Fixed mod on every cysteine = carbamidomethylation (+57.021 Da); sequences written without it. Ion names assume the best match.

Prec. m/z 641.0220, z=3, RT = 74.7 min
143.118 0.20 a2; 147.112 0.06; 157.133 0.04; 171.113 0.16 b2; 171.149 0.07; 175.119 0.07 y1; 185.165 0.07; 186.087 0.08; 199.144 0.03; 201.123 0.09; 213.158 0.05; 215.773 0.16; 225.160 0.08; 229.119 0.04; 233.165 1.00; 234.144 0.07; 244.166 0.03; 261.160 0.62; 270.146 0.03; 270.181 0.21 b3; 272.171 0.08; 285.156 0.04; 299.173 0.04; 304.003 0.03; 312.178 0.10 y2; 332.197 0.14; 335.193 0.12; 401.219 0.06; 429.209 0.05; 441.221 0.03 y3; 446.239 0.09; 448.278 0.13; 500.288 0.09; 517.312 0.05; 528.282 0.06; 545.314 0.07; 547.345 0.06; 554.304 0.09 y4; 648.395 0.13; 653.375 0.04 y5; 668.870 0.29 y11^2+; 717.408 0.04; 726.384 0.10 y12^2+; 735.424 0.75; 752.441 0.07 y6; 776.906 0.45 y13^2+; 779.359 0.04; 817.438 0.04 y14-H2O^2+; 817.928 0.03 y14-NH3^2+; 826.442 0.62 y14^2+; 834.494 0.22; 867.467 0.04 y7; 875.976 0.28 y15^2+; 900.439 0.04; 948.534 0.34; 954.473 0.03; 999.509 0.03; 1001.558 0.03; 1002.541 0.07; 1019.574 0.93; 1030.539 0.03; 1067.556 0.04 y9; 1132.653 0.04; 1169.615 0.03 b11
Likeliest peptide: GLVVTDLRAEDVVLEHR
Match probability: 99%
Calculated monoisotopic mass: 1920.0429 Da; Precursor mass error: +0.7 ppm; Cleavages seen: 13 of 16; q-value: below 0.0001; Source protein: Chitinase domain-containing protein 1 (CHID1, Q5EAB4); Protein's organism: Bos taurus; Order not fixed by the main ion series: G1-L2, L7-R8, A9-E10
Probably co-isolated: FLANVSTVLTSK (2+), giving y1 147.112, y2 234.144, b2 261.160, b3 332.197, y3 335.193, b4 446.239, y4 448.278, y5 547.345, y6 648.395, y7 735.424, y8 834.494, y9 948.534, y10 1019.574, y11 1132.653

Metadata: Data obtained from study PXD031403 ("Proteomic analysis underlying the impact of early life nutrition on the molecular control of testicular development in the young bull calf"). The origin of the sample is Bos taurus. Recorded for this sample: material: testes parenchyma. Protease: trypsin. Fragmentation: HCD; instrument: Q Exactive.